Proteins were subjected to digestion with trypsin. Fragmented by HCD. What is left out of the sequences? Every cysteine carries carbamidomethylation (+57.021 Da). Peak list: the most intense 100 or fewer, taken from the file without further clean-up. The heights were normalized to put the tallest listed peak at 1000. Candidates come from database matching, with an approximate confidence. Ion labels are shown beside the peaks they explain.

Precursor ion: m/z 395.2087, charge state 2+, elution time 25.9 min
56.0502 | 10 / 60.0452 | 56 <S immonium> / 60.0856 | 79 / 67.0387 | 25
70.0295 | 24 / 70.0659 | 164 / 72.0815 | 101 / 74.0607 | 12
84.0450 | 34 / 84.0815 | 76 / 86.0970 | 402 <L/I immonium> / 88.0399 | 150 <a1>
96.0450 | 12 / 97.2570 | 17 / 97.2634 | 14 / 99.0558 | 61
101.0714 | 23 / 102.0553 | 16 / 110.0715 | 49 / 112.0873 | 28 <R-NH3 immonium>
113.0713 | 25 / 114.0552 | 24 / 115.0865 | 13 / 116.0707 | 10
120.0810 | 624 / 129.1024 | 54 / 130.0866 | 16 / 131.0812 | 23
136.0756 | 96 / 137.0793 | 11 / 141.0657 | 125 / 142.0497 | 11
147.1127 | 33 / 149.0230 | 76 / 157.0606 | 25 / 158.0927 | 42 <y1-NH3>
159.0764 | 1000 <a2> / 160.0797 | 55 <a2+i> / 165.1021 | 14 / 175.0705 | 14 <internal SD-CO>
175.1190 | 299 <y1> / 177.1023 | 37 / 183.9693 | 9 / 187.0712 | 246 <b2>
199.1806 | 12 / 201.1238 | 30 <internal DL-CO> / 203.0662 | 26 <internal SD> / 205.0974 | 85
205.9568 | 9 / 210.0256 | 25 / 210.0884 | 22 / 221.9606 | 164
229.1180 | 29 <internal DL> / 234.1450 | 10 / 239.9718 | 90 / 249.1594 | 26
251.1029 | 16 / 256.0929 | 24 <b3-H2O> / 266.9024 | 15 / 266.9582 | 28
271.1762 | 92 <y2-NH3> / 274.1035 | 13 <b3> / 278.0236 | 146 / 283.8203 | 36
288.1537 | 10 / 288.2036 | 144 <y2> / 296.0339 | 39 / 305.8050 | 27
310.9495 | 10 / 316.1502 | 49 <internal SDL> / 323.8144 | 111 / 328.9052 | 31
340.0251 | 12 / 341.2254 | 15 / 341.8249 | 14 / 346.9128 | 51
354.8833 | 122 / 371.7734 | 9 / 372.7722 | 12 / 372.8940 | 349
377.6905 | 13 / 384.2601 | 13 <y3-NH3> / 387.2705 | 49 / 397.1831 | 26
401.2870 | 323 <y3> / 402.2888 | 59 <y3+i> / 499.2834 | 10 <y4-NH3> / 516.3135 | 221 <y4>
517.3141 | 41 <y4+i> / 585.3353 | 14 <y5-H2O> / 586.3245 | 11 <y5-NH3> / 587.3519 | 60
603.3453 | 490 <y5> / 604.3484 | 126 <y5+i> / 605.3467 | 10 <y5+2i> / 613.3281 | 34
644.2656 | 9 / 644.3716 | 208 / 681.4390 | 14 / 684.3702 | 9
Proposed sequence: DASDLLR
ID confidence: 99%
Molecular formula: C32H56N10O13 | Theoretical neutral mass: 788.4028 Da | Precursor error: +0.0 ppm | Explained intensity: 51% | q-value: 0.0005 | Measured neutral mass: 788.403 Da | Order taken from the database: D1-A2